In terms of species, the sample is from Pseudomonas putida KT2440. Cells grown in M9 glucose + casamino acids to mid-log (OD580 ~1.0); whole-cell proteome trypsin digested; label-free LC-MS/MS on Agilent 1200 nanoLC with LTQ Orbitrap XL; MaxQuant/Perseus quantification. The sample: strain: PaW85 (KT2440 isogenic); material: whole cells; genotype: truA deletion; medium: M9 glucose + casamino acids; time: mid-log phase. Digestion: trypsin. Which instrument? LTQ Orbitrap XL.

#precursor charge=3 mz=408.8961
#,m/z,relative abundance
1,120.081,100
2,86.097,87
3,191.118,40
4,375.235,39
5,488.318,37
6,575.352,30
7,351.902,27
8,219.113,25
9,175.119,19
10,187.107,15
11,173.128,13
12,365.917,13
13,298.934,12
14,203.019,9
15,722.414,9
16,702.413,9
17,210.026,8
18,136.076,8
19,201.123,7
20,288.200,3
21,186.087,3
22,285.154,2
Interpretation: AFVGQFSLSLR (very high)
Mods: none
Chemical formula: C57H89N15O15
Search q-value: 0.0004
Protein: 3-hydroxy acid dehydrogenase, NADP-dependent / malonic semialdehyde reductase (ydfG, Q88DG3)
Protein's organism: Pseudomonas putida
Fragment ions: 86.097 immonium L/I, 120.081 immonium F, 173.128 SL-CO internal, 175.119 y1, 186.087 GQ internal, 191.118 a2, 201.123 SL internal, 219.113 b2, 285.154 VGQ internal, 288.200 y2, 375.235 y3, 488.318 y4, 575.352 y5, 722.414 y6